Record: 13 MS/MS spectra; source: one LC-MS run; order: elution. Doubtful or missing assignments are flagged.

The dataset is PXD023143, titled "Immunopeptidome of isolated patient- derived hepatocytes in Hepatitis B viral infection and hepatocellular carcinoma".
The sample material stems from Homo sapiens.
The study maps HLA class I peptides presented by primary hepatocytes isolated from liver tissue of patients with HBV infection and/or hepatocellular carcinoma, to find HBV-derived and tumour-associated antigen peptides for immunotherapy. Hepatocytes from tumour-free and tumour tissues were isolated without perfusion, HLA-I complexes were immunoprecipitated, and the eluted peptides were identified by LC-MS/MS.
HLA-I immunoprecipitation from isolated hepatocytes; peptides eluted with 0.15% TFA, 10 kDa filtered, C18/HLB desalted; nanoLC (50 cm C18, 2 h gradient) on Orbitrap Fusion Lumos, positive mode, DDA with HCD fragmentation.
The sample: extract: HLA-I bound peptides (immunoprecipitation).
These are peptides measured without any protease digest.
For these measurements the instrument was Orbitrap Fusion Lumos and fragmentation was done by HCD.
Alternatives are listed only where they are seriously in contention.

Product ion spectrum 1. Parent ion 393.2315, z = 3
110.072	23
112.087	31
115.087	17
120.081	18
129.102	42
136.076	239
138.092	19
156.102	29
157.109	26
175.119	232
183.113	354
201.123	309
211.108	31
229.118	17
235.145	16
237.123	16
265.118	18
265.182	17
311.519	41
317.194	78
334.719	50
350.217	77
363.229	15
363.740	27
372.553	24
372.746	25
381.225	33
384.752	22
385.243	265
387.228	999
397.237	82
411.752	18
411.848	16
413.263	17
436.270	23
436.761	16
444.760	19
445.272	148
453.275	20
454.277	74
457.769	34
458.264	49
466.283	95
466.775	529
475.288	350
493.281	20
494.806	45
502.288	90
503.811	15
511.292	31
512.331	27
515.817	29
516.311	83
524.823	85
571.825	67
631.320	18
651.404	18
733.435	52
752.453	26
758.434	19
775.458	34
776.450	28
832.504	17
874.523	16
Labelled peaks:
175.119	y1
265.182	y4++
475.288	y7++
317.194	y7+++
524.823	y8++
350.217	y8+++
229.118	b2
502.288	b8++
157.109	y1-H2O
413.263	y3-NH3
512.331	y4-NH3
334.719	y5-NH3++
384.752	y6-H2O++
385.243	y6-NH3++
466.283	y7-H2O++
466.775	y7-NH3++
515.817	y8-H2O++
516.311	y8-NH3++
211.108	b2-H2O
631.320	b5-H2O
493.281	b8-H2O++
201.123	a2
387.228	precursor-H2O+++
237.123	int YT-CO
265.118	int YT
112.087	imm(R-NH3)
136.076	imm(Y)
ID: EVYTRVVRR
Match probability: 0.99
Lower-ranked matches: -
Calculated mass: 1176.6727 Da | Explained intensity: 71% | Backbone bonds with an ion: 4 of 8 | From protein: Guanine deaminase (GDA, Q9Y2T3) | Location: 122-130 | Taxon: Homo sapiens

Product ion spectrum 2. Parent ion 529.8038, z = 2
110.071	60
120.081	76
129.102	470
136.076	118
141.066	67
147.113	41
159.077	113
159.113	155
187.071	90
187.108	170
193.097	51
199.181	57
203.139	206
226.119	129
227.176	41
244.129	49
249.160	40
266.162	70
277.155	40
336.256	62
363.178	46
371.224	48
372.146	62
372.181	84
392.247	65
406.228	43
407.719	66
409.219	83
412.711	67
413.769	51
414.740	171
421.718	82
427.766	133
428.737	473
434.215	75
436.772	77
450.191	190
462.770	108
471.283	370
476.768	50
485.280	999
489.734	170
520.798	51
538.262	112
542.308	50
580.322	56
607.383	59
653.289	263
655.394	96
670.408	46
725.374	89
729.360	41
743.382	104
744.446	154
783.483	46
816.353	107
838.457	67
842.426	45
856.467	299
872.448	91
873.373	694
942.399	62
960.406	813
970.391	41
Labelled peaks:
203.139	y2
607.383	y5
744.446	y6
436.772	y7++
187.071	b2
580.322	b5
743.382	b6
856.467	b7
428.737	b7++
485.280	b8++
434.215	b4-H2O
725.374	b6-H2O
838.457	b7-H2O
476.768	b8-NH3++
159.077	a2
520.798	precursor-H2O++
542.308	int HKYL
110.071	imm(H)
136.076	imm(Y)
ID: DAKHKYLIA
Match probability: 0.99
Lower-ranked matches: -
Calculated mass: 1057.5920 Da | Explained intensity: 35% | Backbone bonds with an ion: 7 of 8 | From protein: Insulin receptor substrate 2 (IRS2, Q9Y4H2) | Location: 106-114 | Taxon: Homo sapiens

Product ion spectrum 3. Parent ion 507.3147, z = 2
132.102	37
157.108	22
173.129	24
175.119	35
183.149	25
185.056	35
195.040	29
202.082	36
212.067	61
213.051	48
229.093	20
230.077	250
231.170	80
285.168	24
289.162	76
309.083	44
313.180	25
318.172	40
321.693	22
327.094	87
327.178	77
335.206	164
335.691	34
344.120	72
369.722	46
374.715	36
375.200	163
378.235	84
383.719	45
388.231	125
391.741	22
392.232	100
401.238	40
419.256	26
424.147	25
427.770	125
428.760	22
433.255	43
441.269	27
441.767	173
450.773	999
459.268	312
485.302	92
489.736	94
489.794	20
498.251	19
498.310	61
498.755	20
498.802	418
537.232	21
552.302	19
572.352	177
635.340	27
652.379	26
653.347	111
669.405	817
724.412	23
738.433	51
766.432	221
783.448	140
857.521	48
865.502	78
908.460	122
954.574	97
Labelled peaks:
132.102	y1
231.170	y2
857.521	y7
285.168	b2
441.269	b3
335.691	b5++
392.232	b6++
441.767	b7++
552.302	b4-NH3
653.347	b5-NH3
327.178	b5-NH3++
766.432	b6-NH3
383.719	b6-NH3++
865.502	b7-NH3
433.255	b7-NH3++
498.310	precursor-H2O++
498.802	precursor-NH3++
ID: RQRQTIVI
Match probability: 0.95
Lower-ranked matches: -
Calculated mass: 1012.6142 Da | Explained intensity: 25% | Backbone bonds with an ion: 6 of 7 | From protein: Homeodomain-interacting protein kinase 2 (HIPK2, Q9H2X6) | Location: 870-877 | Taxon: Homo sapiens
Probable second peptide in the scan: DNNPLAVNR (2+, m/z 506.76): y1 175.119, b2 230.077, y2 289.162, b3 344.120, y3 388.231, y4 459.268, y5 572.352, y6 669.405, y7 783.448

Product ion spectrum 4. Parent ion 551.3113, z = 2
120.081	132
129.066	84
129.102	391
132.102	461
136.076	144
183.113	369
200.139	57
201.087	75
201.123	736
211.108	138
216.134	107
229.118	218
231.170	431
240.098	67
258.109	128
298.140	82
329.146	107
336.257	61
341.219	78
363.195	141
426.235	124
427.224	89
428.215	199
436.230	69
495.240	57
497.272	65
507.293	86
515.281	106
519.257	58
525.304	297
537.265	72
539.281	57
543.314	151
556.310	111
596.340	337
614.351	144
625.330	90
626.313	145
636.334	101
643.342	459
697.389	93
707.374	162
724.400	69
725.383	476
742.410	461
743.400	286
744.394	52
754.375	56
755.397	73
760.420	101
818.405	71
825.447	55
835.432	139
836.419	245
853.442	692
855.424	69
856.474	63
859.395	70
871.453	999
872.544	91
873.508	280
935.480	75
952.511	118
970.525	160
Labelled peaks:
132.102	y1
231.170	y2
873.508	y8
229.118	b2
543.314	b5
614.351	b6
743.400	b7
871.453	b8
436.230	b8++
970.525	b9
341.219	y3-H2O
856.474	y8-NH3
211.108	b2-H2O
298.140	b3-H2O
426.235	b4-H2O
427.224	b4-NH3
525.304	b5-H2O
596.340	b6-H2O
725.383	b7-H2O
363.195	b7-H2O++
853.442	b8-H2O
952.511	b9-H2O
201.123	a2
201.087	int AE
216.134	int SK
240.098	int EQ-H2O
258.109	int EQ
329.146	int AEQ
428.215	int VAEQ
ID: EVSKVAEQVL
Match probability: 0.98
Lower-ranked matches: -
Calculated mass: 1100.6077 Da | Explained intensity: 62% | Backbone bonds with an ion: 6 of 9 | From protein: Retinoid-inducible serine carboxypeptidase (SCPEP1, Q9HB40) | Location: 229-238 | Taxon: Homo sapiens

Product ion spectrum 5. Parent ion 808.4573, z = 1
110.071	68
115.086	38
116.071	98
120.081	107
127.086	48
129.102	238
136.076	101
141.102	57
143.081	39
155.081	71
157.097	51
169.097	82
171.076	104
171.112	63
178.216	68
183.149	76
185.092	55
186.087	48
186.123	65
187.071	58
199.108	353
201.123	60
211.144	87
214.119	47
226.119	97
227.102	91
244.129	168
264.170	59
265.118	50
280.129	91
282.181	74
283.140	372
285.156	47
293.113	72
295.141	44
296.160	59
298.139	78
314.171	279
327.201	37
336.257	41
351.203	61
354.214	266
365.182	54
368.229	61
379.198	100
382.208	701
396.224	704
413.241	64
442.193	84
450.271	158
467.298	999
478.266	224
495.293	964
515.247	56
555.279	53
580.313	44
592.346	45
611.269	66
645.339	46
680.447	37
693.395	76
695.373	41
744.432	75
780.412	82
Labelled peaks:
116.071	y1
314.171	y3
413.241	y4
695.373	y7
211.144	b2
282.181	b3
396.224	b4
495.293	b5
592.346	b6
693.395	b7
199.108	y2-H2O
296.160	y3-H2O
580.313	y6-H2O
379.198	b4-NH3
478.266	b5-NH3
183.149	a2
368.229	a4
467.298	a5
283.140	int PAN
285.156	int ANV
382.208	int PANV
ID: LPANVPTP
Match probability: 0.99
Lower-ranked matches: -
Calculated mass: 807.4491 Da | Explained intensity: 62% | Backbone bonds with an ion: 7 of 7 | From protein: Cleavage stimulation factor subunit 2 (CSTF2, P33240) | Location: 311-318 | Taxon: Homo sapiens

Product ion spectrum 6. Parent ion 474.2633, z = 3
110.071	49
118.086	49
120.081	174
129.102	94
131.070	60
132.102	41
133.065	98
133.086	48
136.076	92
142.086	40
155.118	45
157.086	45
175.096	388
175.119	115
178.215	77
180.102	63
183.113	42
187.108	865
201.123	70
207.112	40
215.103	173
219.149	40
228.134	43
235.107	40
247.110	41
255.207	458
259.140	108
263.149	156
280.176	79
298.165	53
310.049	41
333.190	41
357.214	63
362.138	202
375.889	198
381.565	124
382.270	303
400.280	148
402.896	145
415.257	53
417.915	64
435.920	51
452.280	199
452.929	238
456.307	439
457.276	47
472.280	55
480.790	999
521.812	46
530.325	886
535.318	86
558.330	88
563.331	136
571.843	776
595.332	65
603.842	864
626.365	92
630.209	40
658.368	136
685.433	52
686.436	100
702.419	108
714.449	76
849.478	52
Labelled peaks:
175.119	y1
452.280	y7++
480.790	y8++
530.325	y9++
603.842	y10++
402.896	y10+++
435.920	y11+++
215.103	b2
362.138	b3
472.280	y8-NH3++
521.812	y9-NH3++
571.843	y10-CH4SO++
595.332	y10-NH3++
187.108	a2
452.929	precursor-CH4SO+++
247.110	int VM[Oxidation]
120.081	imm(F)
ID: DVM[Oxidation]VGPFKLRSR
Match probability: 0.90
Lower-ranked matches: -
Calculated mass: 1419.7657 Da | Explained intensity: 55% | Backbone bonds with an ion: 6 of 11 | From protein: PALM2-AKAP2 fusion protein (PALM2AKAP2, Q9Y2D5) | Location: 934-945 | Taxon: Homo sapiens

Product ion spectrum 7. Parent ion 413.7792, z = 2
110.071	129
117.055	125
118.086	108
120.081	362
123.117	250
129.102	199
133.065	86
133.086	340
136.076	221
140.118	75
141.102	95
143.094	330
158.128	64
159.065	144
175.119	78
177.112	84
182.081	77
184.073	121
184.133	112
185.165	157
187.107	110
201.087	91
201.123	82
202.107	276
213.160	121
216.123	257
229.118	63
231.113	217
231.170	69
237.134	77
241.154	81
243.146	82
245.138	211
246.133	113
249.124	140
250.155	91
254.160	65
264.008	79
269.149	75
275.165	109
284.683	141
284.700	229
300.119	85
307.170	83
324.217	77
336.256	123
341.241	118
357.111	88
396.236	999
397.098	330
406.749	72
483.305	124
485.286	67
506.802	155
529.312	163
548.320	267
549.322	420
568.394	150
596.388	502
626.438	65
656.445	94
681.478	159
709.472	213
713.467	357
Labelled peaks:
118.086	y1
231.170	y2
656.445	y6
713.467	y7
483.305	b5
596.388	b6
709.472	b7
213.160	y2-H2O
568.394	a6
681.478	a7
ID: LGGRVLLV
Match probability: 0.80
Lower-ranked matches: IVNRLLV (0.05)
The evidence is split between these peptides.

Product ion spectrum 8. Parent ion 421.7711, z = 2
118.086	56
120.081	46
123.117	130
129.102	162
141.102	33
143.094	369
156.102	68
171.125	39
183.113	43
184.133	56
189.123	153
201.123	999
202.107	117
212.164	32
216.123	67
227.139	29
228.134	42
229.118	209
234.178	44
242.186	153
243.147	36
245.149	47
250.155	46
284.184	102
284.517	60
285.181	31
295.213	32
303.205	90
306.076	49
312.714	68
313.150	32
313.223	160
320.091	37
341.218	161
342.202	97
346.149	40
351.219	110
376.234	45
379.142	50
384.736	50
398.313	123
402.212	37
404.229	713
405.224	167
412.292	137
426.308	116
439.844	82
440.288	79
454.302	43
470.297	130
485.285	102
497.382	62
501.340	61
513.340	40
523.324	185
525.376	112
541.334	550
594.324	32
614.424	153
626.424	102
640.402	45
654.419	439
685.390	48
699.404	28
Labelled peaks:
189.123	y2
501.340	y5
614.424	y6
229.118	b2
342.202	b3
470.297	b4
541.334	b5
654.419	b6
227.139	b4-NH3++
523.324	b5-H2O
201.123	a2
513.340	a5
626.424	a6
313.223	int LKA
426.308	int ILKA
ID: DILKALGI
Match probability: 0.55
Lower-ranked matches: DILKAIVA (0.25)
The evidence is split between these peptides.

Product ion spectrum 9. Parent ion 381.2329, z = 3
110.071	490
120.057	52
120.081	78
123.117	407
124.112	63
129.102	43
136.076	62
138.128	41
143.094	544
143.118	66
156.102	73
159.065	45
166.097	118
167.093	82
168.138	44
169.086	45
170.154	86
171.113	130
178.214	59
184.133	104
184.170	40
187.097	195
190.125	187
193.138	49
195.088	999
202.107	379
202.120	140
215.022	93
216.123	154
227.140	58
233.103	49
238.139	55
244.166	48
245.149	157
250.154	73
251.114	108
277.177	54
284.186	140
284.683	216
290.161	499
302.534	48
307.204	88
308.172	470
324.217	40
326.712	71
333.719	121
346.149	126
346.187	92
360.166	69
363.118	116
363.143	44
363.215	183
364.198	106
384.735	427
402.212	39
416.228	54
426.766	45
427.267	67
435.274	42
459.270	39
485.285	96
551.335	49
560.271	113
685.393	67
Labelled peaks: -
ID: none found

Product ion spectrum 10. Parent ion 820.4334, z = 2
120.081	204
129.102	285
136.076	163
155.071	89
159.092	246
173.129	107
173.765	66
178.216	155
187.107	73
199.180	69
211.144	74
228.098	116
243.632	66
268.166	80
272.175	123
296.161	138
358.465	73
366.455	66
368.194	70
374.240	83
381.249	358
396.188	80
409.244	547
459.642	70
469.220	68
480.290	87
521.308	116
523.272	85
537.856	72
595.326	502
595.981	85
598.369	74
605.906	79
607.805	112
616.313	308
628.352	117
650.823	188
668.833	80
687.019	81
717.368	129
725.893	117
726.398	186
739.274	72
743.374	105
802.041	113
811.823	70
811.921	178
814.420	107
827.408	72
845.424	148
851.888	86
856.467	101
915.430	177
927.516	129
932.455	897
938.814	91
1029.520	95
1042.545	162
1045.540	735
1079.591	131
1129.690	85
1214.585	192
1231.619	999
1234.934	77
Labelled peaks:
717.368	y6
845.424	y7
932.455	y8
1045.540	y9
523.272	y9++
1231.619	y10
616.313	y10++
296.161	b3
409.244	b4
595.326	b5
1079.591	b9
725.893	b12++
827.408	y7-H2O
915.430	y8-NH3
1214.585	y10-NH3
607.805	y10-NH3++
268.166	a3
381.249	a4
811.921	precursor-NH3++
159.092	imm(W)
726.398	b12++ 13C
ID: [Gln->pyro-Glu]-QALIWLSQRQKDNG
Match probability: 0.98
Lower-ranked matches: -
Calculated mass: 1638.8478 Da | Explained intensity: 59% | Backbone bonds with an ion: 8 of 13 | From protein: Alpha-2-macroglobulin (A2M, P01023) | Location: 1065-1078 | Taxon: Homo sapiens

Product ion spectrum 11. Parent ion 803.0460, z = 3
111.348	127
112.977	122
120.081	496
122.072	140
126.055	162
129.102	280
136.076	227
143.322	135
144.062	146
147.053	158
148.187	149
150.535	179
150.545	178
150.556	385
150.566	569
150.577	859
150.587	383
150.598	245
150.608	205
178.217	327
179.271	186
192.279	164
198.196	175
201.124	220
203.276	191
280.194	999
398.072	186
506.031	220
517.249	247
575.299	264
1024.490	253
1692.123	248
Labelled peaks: -
ID: not identified

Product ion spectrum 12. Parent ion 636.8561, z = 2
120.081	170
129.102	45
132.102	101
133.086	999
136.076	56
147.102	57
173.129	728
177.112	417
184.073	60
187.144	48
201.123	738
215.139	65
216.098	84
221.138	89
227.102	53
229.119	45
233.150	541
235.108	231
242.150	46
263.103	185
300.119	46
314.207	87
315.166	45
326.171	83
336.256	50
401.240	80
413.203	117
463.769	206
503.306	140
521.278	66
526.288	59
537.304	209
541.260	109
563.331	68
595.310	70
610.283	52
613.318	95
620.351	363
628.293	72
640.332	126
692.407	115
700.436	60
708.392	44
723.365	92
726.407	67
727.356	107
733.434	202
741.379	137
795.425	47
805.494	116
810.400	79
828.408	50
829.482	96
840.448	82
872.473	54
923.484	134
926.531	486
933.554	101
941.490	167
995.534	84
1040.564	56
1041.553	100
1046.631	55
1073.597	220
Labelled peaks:
132.102	y1
233.150	y2
872.473	y8
201.123	b2
314.207	b3
401.240	b4
613.318	b6
726.407	b7
941.490	b9
1040.564	b10
215.139	y2-H2O
595.310	b6-H2O
708.392	b7-H2O
795.425	b8-H2O
923.484	b9-H2O
173.129	a2
300.119	int SPD
315.166	int SQV
326.171	int PDL
413.203	int ISPD
541.260	int PDLSQ
640.332	int PDLSQV
ID: TVISPDLSQVTL
Match probability: 0.99
Lower-ranked matches: -
Calculated mass: 1271.6973 Da | Explained intensity: 37% | Backbone bonds with an ion: 8 of 11 | From protein: Coagulation factor V (F5, P12259) | Location: 1184-1195 | Taxon: Homo sapiens

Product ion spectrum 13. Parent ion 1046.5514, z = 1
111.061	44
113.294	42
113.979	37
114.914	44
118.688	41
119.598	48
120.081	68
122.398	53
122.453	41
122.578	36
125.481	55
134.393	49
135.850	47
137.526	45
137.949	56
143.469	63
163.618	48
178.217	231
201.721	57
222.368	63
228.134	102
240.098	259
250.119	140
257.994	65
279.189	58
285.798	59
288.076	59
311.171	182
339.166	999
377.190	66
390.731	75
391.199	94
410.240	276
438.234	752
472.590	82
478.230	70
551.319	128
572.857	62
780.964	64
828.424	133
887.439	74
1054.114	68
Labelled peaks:
240.098	b2
339.166	b3
438.234	b4
551.319	b5
828.424	b7
478.230	y4-H2O
311.171	a3
410.240	a4
228.134	int QV
391.199	int INY
ID: [Gln->pyro-Glu]-QQVVINYSI
Match probability: 0.90
Lower-ranked matches: -
Calculated mass: 1045.5444 Da | Explained intensity: 59% | Backbone bonds with an ion: 5 of 8 | From protein: Ena/VASP-like protein (EVL, Q9UI08) | Location: 57-65 | Taxon: Homo sapiens